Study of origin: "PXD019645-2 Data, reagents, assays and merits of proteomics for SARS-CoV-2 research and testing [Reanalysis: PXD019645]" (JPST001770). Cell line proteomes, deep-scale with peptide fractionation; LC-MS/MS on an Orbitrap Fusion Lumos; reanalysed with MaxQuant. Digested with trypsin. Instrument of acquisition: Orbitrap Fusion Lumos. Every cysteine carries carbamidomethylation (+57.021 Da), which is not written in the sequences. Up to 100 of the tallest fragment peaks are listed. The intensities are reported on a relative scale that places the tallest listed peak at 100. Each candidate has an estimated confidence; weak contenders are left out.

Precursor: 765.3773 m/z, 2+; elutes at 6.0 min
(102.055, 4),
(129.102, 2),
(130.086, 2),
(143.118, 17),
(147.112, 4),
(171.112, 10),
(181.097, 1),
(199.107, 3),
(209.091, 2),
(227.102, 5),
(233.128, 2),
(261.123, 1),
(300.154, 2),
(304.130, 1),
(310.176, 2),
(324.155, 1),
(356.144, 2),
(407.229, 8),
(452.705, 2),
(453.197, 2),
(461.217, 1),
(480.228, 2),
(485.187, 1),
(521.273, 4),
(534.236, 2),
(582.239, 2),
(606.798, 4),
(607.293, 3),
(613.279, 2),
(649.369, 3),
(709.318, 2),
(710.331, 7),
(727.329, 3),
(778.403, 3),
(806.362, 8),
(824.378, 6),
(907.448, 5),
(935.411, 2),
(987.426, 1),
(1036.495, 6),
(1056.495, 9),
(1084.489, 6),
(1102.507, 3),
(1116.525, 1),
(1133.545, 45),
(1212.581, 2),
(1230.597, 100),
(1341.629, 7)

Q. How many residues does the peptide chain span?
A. Residues: 13.

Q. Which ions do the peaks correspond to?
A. 147.112 = y(1) | 310.176 = y(2) | 407.229 = y(3) | 521.273 = y(4) | 649.369 = y(5) | 778.403 = y(6) | 907.448 = y(7) | 1036.495 = y(8) | 1133.545 = y(9) | 1230.597 = y(10) | 171.112 = b(2) | 300.154 = b(3) | 129.102 = y(1)-H2O | 130.086 = y(1)-NH3 | 1116.525 = y(9)-NH3 | 1212.581 = y(10)-H2O | 606.798 = y(10)-H2O^2 | 607.293 = y(10)-NH3^2 | 1341.629 = y(11)-H2O | 143.118 = a(2) | 199.107 = internal-EP-CO | 209.091 = internal-EP-H2O | 227.102 = internal-EP | 233.128 = internal-PY-CO | 261.123 = internal-PY | 324.155 = internal-EPP | 356.144 = internal-PEE | 453.197 = internal-EPPE | 485.187 = internal-PEEE | 582.239 = internal-PPEEE | 613.279 = internal-PEEEK | 710.331 = internal-PPEEEK | 727.329 = internal-PEEEKN | 102.055 = immonium E

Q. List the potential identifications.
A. GLEPPEEEKNPYK [near certain]

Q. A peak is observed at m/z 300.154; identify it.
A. Peak at m/z 300.154, assigned b(3): the first 3 residues (GLE), charge 1+.